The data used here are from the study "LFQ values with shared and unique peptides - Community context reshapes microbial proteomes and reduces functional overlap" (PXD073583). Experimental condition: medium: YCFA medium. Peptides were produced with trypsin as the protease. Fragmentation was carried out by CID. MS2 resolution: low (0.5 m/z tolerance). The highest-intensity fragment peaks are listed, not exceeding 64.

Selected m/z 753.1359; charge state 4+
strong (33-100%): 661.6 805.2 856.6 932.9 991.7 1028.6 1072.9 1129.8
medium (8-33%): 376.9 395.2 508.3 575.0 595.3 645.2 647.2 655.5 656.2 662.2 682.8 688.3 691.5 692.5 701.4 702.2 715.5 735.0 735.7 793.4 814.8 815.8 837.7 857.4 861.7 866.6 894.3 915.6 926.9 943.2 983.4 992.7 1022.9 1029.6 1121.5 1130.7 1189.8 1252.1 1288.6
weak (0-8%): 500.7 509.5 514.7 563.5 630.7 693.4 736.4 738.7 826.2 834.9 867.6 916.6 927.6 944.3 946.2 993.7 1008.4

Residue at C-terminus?
Arginine, i.e. R.

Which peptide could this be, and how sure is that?
1) TLDIGGDKDIPYLNLEKEENPFLGYR, probability 99%

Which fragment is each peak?
- y3 +GYR, 395.2
- y4 +L, 508.3
- y5 +F, 655.5
- y6²⁺ +P, 376.9
- y11²⁺, 691.5
- y13²⁺ +NL, 805.2
- y14²⁺ +L, 861.7
- y14³⁺, 575.0
- y15²⁺ +Y, 943.2
- y16²⁺ +P, 991.7
- y16³⁺, 661.6
- y21³⁺, 837.7
- y22³⁺ +G, 856.6
- y23³⁺ +I, 894.3
- y24³⁺ +D, 932.9
- b9, 915.6
- b10 +I, 1028.6
- b11²⁺ +P, 563.5
- b12 +Y, 1288.6
- b12²⁺, 645.2
- b13²⁺ +L, 701.4
- b18²⁺, 1008.4
- b19²⁺ +E, 1072.9
- b20²⁺ +N, 1129.8
- y4+i, 509.5
- b9+i, 916.6
- b10+i, 1029.6

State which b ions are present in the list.
b9, b10, b11, b12, b13, b18, b19 and b20.